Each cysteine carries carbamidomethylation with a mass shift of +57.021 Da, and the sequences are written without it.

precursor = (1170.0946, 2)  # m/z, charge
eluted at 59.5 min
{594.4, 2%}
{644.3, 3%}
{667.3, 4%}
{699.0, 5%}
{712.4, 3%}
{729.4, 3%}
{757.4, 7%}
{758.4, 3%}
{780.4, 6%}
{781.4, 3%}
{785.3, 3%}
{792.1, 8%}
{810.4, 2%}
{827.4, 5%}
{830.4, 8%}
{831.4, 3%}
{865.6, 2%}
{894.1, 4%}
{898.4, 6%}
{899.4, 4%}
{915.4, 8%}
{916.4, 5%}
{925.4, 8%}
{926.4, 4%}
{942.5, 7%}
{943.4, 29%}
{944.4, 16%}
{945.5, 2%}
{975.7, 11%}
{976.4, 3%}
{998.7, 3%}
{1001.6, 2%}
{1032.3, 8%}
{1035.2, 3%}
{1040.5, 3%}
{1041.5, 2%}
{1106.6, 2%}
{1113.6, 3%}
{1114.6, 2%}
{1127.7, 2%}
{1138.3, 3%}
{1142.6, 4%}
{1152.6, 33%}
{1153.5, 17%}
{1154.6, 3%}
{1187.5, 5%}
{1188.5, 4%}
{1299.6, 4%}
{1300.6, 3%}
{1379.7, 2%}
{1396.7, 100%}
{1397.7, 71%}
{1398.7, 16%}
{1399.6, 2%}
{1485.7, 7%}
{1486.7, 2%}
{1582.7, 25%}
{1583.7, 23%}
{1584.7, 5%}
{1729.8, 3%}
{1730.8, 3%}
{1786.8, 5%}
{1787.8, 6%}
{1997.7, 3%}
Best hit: IYLYGFWPFPLDQNQNPVK (0.99)
Formula: C115H159N25O28 | Theoretical neutral mass: 2338.1786 Da | Mass error: -1.7 ppm | Bond coverage: 10 of 18 | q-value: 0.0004 | Measured neutral mass: 2338.175 Da | Cleavage: one end was not made by the enzyme
Annotation: 827.4 is y7 | 942.5 is y8 +D | 1152.6 is y10 +PL | 1299.6 is y11 +F | 1396.7 is y12 +P | 1582.7 is y13 +W | 792.1 is y13^2+ | 1729.8 is y14 +F | 1786.8 is y15 +G | 894.1 is y15^2+ | 975.7 is y16^2+ +Y | 1113.6 is y18^2+ +YL | 757.4 is b6 | 943.4 is b7 +W | 1040.5 is b8 +P | 1187.5 is b9 +F | 810.4 is y7-17 | 729.4 is a6 | 915.4 is a7 | 758.4 is b6 isotope | 944.4 is b7 isotope | 1041.5 is b8 isotope | 1153.5 is y10 isotope | 1188.5 is b9 isotope | 1300.6 is y11 isotope | 1583.7 is y13 isotope | 1730.8 is y14 isotope | 1787.8 is y15 isotope

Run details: Experimental condition: run type: standard; material: synthetic tryptic peptide pool. These are CID spectra acquired on Orbitrap Fusion ETD. MS2 resolution: low (0.5 m/z tolerance). The sample consists of synthetic peptides.